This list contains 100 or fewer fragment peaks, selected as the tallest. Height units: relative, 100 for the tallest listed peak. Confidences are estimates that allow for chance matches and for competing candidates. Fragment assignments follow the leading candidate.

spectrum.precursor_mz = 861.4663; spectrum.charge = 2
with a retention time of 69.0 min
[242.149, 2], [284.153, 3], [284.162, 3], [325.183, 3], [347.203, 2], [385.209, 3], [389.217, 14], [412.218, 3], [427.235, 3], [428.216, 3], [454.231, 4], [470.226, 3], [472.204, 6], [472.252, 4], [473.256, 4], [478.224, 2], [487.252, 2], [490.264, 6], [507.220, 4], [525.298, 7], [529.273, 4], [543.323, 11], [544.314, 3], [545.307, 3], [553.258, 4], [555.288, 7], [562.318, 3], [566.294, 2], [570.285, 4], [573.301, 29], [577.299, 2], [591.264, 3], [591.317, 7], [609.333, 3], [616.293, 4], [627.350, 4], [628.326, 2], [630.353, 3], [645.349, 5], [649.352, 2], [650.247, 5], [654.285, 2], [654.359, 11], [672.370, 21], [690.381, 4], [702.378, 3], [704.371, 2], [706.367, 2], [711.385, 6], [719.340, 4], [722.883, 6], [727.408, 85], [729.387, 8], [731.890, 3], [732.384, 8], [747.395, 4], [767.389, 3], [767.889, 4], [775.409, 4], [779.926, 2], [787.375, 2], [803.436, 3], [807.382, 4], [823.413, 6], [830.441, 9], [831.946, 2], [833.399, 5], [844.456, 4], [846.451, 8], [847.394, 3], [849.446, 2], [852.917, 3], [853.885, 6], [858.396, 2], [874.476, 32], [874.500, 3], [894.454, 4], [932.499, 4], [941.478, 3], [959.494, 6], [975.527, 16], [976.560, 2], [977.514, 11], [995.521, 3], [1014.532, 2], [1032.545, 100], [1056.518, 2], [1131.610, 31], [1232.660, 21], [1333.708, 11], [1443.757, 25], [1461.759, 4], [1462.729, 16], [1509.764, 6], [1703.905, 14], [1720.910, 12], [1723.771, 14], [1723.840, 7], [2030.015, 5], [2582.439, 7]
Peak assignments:
mz,ion
347.203,y(3) +TAR
543.323,y(5) +PV
630.353,y(6) +S
727.408,y(7) +P
874.476,y(8) +F
975.527,y(9) +T
1032.545,y(10) +G
1131.610,y(11) +V
1232.660,y(12) +T
1333.708,y(13) +T
1461.759,y(14) +Q
389.217,b(3) +FLQ
490.264,b(4) +T
591.317,b(5) +T
690.381,b(6) +V
747.395,b(7) +G
995.521,b(9) +TF
1014.532,y(10)-H2O
1443.757,y(14)-H2O
472.252,b(4)-H2O
573.301,b(5)-H2O
672.370,b(6)-H2O
729.387,b(7)-H2O
830.441,b(8)-H2O
977.514,b(9)-H2O
242.149,internal-LQ
284.162,internal-SPV
385.209,internal-SPVT
Match: FLQTTVGTFPSPVTAR
Reliability: very high
Other candidates: none found
Mass error: +1.9 ppm; Measured neutral mass: 1720.918 Da; Order taken from the database: F1-L2, P12-V13, T14-R16

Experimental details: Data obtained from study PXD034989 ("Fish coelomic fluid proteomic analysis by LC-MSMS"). Digestion of the proteins employed trypsin. The data come from timsTOF Pro.